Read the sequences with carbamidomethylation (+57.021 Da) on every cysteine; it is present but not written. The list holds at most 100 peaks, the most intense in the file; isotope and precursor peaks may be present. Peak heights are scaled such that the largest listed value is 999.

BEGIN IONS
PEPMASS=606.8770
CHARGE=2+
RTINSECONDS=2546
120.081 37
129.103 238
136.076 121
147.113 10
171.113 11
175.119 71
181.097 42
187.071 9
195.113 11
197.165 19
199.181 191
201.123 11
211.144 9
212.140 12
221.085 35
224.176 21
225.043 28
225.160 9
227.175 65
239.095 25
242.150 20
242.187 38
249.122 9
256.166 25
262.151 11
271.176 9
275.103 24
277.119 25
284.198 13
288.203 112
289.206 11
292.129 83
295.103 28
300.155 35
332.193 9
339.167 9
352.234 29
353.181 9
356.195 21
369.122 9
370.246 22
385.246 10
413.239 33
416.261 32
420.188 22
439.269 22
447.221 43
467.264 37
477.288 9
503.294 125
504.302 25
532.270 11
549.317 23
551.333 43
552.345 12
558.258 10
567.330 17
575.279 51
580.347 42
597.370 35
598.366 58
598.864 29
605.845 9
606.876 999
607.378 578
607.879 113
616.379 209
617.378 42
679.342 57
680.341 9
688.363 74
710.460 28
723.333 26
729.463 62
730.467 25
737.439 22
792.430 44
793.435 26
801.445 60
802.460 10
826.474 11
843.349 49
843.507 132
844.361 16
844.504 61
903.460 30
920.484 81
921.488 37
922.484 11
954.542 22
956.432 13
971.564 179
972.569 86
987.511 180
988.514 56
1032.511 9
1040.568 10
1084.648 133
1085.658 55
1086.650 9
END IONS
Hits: {"KLQNILSQLR": 0.99}
PTMs: none
Calculated monoisotopic mass: 1211.7350 Da
Precursor mass error: +3.7 ppm
Share of listed intensity explained: 60%
Stretches of unproven order: none
Fragment assignments: 175.119 y1, 224.176 b2-H2O, 225.160 b2-NH3, 242.187 b2, 271.176 y2-NH3, 288.203 y2, 289.206 y2 M+1, 352.234 b3-H2O, 356.195 internal LQN, 370.246 b3, 416.261 y3, 467.264 b4-NH3, 503.294 y4, 504.302 y4 M+1, 580.347 b5-NH3, 597.370 b5, 598.366 prec-NH3++, 598.864 prec-NH3++ M+1, 606.876 prec++, 607.378 prec++ M+1, 607.879 prec++ M+2, 616.379 y5, 617.378 y5 M+1, 710.460 b6, 729.463 y6, 730.467 y6 M+1, 826.474 y7-NH3, 843.507 y7, 844.504 y7 M+1, 954.542 y8-NH3, 971.564 y8, 972.569 y8 M+1, 1084.648 y9, 1085.658 y9 M+1

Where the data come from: Sample species: Homo sapiens. The experiment used HCD for fragmentation.